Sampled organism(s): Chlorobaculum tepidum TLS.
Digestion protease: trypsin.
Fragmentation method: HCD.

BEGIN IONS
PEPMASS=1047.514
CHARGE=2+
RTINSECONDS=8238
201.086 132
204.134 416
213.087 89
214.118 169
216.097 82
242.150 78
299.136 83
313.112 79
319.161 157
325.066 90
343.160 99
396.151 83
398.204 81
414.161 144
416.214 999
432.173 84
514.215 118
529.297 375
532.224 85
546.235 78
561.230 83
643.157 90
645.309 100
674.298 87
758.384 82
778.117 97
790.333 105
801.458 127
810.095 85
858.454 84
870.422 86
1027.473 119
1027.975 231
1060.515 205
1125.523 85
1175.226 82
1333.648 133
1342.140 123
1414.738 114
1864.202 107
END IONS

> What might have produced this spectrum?
TGGTDFTGALISDETVLPN(deam)GK
Est. probability: 0.99

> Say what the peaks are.
416.214: y4
204.134: y2
529.297: y5
1060.515: y10
319.161: y3
414.161: b5-H2O
1414.738: y14
790.333: b9-H2O
213.087: internal-PN(deam)
432.173: b5
858.454: y8
561.230: b6-H2O
299.136: b4-H2O
216.097: b3
398.204: y4-H2O
242.150: internal-GAL

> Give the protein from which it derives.
Pentapeptide repeat family protein (CT0918, Q8KDX6), residues 142 to 162.

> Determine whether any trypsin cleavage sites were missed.
No missed sites.

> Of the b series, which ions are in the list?
b3 and b5.

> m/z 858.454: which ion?
Ion: y8. m/z: 858.454. Corresponds to the last 8 residues (ETVLPNGK), charge 1+.